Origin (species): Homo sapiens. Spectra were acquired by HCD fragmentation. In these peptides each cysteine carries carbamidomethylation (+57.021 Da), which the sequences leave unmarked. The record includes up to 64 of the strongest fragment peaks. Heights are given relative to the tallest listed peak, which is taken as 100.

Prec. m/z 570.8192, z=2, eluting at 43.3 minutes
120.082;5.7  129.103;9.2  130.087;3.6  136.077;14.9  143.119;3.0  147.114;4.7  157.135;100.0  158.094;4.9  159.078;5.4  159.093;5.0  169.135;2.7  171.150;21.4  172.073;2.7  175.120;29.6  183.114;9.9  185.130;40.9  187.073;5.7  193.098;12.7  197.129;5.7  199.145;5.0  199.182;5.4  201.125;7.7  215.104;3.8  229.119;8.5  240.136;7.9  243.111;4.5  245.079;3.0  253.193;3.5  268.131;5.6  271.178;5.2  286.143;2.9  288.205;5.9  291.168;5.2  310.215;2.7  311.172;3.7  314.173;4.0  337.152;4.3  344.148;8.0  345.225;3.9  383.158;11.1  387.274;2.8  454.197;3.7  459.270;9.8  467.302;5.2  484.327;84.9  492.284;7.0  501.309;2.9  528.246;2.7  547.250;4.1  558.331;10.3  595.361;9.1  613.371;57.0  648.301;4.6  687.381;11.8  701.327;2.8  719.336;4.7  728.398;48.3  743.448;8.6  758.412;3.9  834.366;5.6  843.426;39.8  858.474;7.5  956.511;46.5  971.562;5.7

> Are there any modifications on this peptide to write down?
None to report.

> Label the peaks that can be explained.
175.120 is y1+ +R, 288.205 is y2+ +I, 387.274 is y3+ +V, 484.327 is y4+ +P, 613.371 is y5+ +E, 728.398 is y6+ +D, 843.426 is y7+ +D, 956.511 is y8+ +L, 185.130 is b2+ +AI, 158.094 is y1-NH3+, 271.178 is y2-NH3+, 467.302 is y4-NH3+, 595.361 is y5-H2O+, 157.135 is a2+, 169.135 is PV-CO internal, 197.129 is PV internal, 201.125 is LD-CO internal, 229.119 is LD internal, 245.079 is DE internal, 310.215 is PVI internal, 344.148 is LDD internal

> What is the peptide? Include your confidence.
AILDDEPVIR (prob. 0.99)